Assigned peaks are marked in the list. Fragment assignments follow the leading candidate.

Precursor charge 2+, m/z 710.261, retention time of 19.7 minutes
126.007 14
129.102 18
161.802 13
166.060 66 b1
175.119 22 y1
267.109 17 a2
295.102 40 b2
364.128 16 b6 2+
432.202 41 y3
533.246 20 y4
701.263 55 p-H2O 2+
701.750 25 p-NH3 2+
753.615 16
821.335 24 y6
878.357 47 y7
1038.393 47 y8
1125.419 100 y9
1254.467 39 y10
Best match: (+27.99)-HESC(+57.02)GQC(+57.02)TPC(+57.02)R [90%]
Molecular formula: C52H82N20O21S3
Calculated monoisotopic mass: 1418.5126 Da
Cleavages seen: 9 of 10
Observed mass: 1418.507 Da

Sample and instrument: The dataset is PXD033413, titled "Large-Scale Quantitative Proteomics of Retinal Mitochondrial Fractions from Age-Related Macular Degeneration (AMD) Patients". Sample species: Homo sapiens. Recorded for this sample: material: retinal pigment epithelium, organelle-enriched fraction; clinical group: early AMD (Minnesota Grading System stage 2). Protease: trypsin. Analysis was carried out on Orbitrap Fusion Lumos.